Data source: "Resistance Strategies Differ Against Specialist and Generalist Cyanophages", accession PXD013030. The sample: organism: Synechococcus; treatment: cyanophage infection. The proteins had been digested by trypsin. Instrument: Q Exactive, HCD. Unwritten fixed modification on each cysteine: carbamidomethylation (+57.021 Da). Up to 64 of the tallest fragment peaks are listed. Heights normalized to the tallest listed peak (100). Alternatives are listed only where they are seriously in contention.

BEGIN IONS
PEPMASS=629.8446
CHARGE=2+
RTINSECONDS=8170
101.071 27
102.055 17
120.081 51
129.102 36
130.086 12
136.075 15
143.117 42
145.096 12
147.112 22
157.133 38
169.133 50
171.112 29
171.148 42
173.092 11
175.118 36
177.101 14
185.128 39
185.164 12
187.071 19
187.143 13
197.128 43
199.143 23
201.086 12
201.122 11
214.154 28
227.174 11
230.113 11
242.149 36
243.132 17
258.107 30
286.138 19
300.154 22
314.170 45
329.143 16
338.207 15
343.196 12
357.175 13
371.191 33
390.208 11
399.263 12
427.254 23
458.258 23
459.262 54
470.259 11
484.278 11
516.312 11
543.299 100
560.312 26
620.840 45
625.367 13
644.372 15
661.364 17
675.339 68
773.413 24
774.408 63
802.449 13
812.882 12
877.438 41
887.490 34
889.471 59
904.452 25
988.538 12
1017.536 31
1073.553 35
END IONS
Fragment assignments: {"147.112": "y1+", "516.312": "y5+", "644.372": "y6+", "773.413": "y7+", "904.452": "y8+", "1017.536": "y9+", "242.149": "b2+", "129.102": "y1-H2O+", "130.086": "y1-NH3+", "338.207": "b3-NH3+", "101.071": "a1+", "214.154": "a2+", "620.840": "parent-H2O++", "102.055": "E immonium"}
Putative IDs: {"QLLMEQAGQLK": "99%"}
Mods: none
Error: -0.4 ppm
Explained intensity: 20%
Cleavages seen: 6 of 10
Order taken from the database: Q1-L2, A7-L10